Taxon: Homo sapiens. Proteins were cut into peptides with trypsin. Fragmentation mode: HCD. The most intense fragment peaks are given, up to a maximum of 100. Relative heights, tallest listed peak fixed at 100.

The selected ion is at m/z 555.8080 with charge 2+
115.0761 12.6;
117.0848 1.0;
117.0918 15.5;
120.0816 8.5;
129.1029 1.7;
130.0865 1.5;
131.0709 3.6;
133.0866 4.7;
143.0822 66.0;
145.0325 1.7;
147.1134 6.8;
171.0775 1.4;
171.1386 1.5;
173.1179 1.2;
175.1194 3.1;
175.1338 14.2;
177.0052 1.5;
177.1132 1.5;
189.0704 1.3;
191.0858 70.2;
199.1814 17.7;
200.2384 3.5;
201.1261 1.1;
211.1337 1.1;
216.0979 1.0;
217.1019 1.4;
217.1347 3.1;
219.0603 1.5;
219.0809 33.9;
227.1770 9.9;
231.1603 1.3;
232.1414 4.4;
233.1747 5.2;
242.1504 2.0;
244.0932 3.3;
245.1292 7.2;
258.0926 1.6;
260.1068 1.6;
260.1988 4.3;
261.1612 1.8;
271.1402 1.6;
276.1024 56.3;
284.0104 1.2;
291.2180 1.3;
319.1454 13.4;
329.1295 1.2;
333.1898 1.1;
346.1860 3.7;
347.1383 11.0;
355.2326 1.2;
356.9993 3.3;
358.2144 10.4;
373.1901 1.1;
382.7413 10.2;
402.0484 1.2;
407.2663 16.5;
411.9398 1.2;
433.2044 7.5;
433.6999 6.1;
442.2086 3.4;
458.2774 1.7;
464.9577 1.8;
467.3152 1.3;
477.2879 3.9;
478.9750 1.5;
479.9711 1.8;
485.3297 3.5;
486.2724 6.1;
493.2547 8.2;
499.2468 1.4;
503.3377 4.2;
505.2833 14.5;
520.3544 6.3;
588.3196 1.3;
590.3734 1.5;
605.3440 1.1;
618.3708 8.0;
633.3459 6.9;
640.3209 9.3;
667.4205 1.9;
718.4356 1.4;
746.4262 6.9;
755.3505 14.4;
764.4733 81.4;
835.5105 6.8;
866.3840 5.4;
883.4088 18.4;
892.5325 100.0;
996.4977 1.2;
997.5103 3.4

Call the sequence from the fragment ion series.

The precursor ion at m/z 555.8080 carries charge 2+, so its neutral mass is 1109.601 Da.

The y ladder begins at 19.018 (water plus a proton) and is read from the C-terminus:
y1 147.1134: +128.0956 = K
y2 260.1988: +113.0854 = L/I
y3 407.2663: +147.0675 = F
y4 520.3544: +113.0881 = L/I
y5 667.4205: +147.0661 = F
y6 764.4733: +97.0528 = P
y7 835.5105: +71.0372 = A
y8 892.5325: +57.0220 = G
Mass difference, last y ion to MH+: 218.08 = a gap consistent with A + M(+15.99), or M + S

In the b series, reading runs from the N-terminus and begins at a proton (1.007):
b2 219.0809: +218.0736 = a gap consistent with A + M(+15.99), or M + S
b3 276.1024: +57.0215 = G
b4 347.1383: +71.0359 = A

So far the sequence reads {218.0736}GAPFLFLK, with masses in place of the unread parts. L = Leu or Ile.

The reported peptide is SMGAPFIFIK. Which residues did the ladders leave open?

218.0736 Da is SM, whose residues add up to 218.073.
Total: 1109.594 Da calculated, 1109.601 Da from the precursor.

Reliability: 0.99
Identified fragments: 120.0816 (immonium F), 129.1029 (y1-H2O), 130.0865 (y1-NH3), 147.1134 (y1), 189.0704 (int(MG)), 191.0858 (a2), 217.1347 (int(PF-CO)), 219.0809 (b2), 245.1292 (int(PF)), 258.0926 (b3-H2O), 260.1068 (int(MGA)), 260.1988 (y2), 261.1612 (int(FI)), 276.1024 (b3), 319.1454 (a4), 329.1295 (b4-H2O), 347.1383 (b4), 358.2144 (int(PFI)), 373.1901 (int(GAPF)), 382.7413 (y6++), 407.2663 (y3), 505.2833 (int(PFIF)), 520.3544 (y4), 618.3708 (int(PFIFI)), 667.4205 (y5), 764.4733 (y6), 835.5105 (y7), 892.5325 (y8)